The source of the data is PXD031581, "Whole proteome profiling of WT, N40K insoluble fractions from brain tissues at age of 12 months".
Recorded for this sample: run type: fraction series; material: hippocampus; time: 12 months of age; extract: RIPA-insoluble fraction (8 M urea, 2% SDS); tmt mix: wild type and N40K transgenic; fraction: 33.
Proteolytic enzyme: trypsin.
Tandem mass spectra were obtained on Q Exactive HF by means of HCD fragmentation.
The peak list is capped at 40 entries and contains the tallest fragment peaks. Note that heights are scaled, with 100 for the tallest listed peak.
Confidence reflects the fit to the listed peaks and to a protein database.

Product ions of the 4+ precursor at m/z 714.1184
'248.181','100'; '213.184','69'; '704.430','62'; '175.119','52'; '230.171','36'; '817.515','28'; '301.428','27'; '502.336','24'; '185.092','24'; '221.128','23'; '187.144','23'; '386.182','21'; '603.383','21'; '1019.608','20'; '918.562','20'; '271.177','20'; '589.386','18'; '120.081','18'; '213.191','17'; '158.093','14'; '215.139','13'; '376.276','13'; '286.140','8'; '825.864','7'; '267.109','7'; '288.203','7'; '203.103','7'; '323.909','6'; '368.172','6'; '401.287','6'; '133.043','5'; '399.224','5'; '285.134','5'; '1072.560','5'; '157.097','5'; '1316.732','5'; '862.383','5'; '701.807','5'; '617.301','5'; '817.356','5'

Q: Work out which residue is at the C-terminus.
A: Arginine (R)

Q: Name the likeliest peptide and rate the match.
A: [+229.1629]-TFHETLNC[+57.0215]C[+57.0215]GSNALTTLTTTILR
Match confidence: 0.99

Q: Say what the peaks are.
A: {"y1": 175.119, "y2": 288.203, "y3": 401.287, "y4": 502.336, "y5": 603.383, "y6": 704.430, "y7": 817.515, "y8": 918.562, "y9": 1019.608, "b7": 1072.560, "b12^2+": 825.864, "y1-17": 158.093, "y2-17": 271.177, "b12-17^2+": 817.356, "int(TT-18)": 185.092, "int(TL-28)": 187.144, "int(TT)": 203.103, "int(TL)": 215.139, "int(HE)": 267.109, "int(FH)": 285.134, "immonium F": 120.081, "immonium C(cam)": 133.043, "intact tag": 230.171}

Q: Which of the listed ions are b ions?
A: b7 and b12.